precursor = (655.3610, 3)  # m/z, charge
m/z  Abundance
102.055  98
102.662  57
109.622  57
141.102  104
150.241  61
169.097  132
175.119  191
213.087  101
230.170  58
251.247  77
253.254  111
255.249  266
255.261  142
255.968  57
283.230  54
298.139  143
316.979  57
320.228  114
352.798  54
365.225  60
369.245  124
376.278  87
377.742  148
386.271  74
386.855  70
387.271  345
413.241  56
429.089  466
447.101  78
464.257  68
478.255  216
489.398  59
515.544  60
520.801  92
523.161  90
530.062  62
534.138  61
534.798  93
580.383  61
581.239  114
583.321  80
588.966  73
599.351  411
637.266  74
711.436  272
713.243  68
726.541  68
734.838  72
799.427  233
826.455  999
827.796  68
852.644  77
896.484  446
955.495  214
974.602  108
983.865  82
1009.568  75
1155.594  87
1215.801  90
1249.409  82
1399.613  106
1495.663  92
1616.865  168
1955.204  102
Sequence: (+229.16)-RPLDDELPAEPDLVR (confident)
PTMs: a TMT 6/10/11-plex tag on the N-terminus
Molecular formula: C83[13C]4H143N22[15N]O28
Monoisotopic mass: 1963.0577 Da
Precursor error: +1.7 ppm
Bond coverage: 9 of 14
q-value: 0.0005
Residues whose order the peaks leave open: P2-D4, A9-E10, P11-D12, L13-V14
Ions assigned:
102.055	imm E
141.102	int. PA-28
169.097	int. PA
175.119	y1
213.087	int. PD
230.170	tag ion
298.139	int. PAE
386.271	b1
387.271	y3
478.255	b6^2
534.798	b7^2
583.321	b8^2
599.351	y5
711.436	b4
799.427	y7
826.455	b5
896.484	y8
955.495	b6
1009.568	y9

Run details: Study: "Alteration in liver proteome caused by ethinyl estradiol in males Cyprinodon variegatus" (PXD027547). The biological material was derived from Cyprinodon variegatus. Digestion was done with trypsin. Data were collected on LTQ Orbitrap Elite.